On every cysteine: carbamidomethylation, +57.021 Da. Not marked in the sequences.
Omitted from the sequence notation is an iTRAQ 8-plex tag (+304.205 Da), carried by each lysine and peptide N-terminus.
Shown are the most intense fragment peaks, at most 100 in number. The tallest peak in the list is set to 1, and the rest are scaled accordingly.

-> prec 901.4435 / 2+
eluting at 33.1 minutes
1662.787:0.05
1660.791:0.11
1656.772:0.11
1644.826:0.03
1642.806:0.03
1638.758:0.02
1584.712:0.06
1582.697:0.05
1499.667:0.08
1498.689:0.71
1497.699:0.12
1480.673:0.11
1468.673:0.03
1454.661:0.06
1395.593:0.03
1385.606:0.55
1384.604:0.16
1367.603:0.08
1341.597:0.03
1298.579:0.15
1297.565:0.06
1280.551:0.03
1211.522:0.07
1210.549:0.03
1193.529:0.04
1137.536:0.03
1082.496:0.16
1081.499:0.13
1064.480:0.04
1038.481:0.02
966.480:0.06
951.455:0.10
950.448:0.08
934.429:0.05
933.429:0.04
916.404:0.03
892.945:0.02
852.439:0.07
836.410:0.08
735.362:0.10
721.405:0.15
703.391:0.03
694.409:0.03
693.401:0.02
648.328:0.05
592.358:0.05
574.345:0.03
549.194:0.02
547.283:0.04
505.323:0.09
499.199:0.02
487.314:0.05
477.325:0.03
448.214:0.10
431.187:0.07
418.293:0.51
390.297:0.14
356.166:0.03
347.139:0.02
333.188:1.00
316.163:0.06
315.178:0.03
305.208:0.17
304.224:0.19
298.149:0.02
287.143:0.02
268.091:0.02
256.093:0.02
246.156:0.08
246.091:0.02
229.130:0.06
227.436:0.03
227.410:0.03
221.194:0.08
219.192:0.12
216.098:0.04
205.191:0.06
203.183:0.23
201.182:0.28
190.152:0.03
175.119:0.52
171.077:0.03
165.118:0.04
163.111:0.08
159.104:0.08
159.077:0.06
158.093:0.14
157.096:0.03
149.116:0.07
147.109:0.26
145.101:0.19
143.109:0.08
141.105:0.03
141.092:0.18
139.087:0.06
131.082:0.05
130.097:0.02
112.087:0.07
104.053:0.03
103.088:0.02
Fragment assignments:
| m/z | ion |
|---|---|
| 175.119 | y1 +R |
| 246.156 | y2 +A |
| 333.188 | y3 +S |
| 448.214 | y4 +N(deam) |
| 547.283 | y5 +V |
| 648.328 | y6 +T |
| 735.362 | y7 +S |
| 836.410 | y8 +T |
| 950.448 | y9 +N |
| 1081.499 | y10 +M |
| 1210.549 | y11 +E |
| 1297.565 | y12 +S |
| 1384.604 | y13 +S |
| 418.293 | b1 +L |
| 505.323 | b2 +S |
| 592.358 | b3 +S |
| 721.405 | b4 +E |
| 852.439 | b5 +M |
| 966.480 | b6 +N |
| 158.093 | y1-17 |
| 229.130 | y2-17 |
| 315.178 | y3-18 |
| 316.163 | y3-17 |
| 431.187 | y4-17 |
| 933.429 | y9-17 |
| 1064.480 | y10-17 |
| 1193.529 | y11-17 |
| 1280.551 | y12-17 |
| 487.314 | b2-18 |
| 574.345 | b3-18 |
| 703.391 | b4-18 |
| 1137.536 | b8-17 |
| 390.297 | a1 |
| 477.325 | a2 |
| 892.945 | precursor-17(2+) |
| 131.082 | internal SA-28 |
| 159.077 | internal SA |
| 216.098 | internal NT |
| 246.091 | internal MN |
| 347.139 | internal MNT |
| 104.053 | immonium M |
| 112.087 | immonium R-17 |
| 1082.496 | y10 isotope |
Peptide: LSSEMNTSTVN(deam)SAR (high, 99%)
Observed mass: 1800.872 Da; Residues whose order the peaks leave open: none

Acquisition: Sampled organism(s): Capra hircus. Digestion protease: trypsin. Instrument used: Q Exactive HF.